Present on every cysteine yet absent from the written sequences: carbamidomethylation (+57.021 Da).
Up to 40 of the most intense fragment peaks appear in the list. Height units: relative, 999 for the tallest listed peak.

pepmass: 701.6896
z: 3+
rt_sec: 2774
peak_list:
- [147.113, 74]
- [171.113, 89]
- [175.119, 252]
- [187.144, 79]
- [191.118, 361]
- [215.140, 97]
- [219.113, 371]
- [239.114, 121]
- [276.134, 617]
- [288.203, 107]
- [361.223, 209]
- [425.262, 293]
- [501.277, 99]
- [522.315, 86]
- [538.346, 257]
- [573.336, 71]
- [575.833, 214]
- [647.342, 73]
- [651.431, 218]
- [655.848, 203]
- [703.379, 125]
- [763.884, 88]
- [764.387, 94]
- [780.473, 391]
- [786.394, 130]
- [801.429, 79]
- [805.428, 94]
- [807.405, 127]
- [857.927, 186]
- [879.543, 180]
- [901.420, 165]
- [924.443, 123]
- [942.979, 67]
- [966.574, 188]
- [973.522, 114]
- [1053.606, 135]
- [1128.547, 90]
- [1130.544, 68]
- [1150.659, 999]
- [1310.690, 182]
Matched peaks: y1 +R (175.119), y2 +L (288.203), y3 +H (425.262), y4 +I (538.346), y5 +I (651.431), y6 +E (780.473), y7 +V (879.543), y8 +S (966.574), y9 +S (1053.606), y10 +P (1150.659), y10^2 (575.833), y11 +C (1310.690), y11^2 (655.848), y13^2 +SE (763.884), y14^2 +S (807.405), y15^2 +T (857.927), y17^2 +GL (942.979), b2 +FA (219.113), b3 +G (276.134), y11-NH3^2 (647.342), a2 (191.118), int(GL) (171.113), int(LT-CO) (187.144), int(LT) (215.140), y13^2 iso1 (764.387)
Sequence: FAGLTSSECPSSVEIIHLR
Probability: 99%
Other contenders: none
Monoisotopic mass: 2102.0466 Da
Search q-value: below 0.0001
Precursor neutral mass: 2102.047 Da
Looks chimeric with: AIRDCDLGLNPATMGEVIR (3+, m/z 701.02): y5 (573.336), y7 (805.428), b8 (901.420), b10 (1128.547)

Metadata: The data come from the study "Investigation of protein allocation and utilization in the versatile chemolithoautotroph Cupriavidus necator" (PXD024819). Taxonomy: Cupriavidus necator H16. Experimental condition: strain: H16 (DSM 428); genome: GCA_000009285.2; material: whole cells; setting: chemostat steady state; medium: minimal medium, ammonium limitation (fructose carbon source); dilution rate: 0.20 per hour. The protein sample was treated with trypsin for digestion. Instrument = Q Exactive HF; fragmentation = HCD.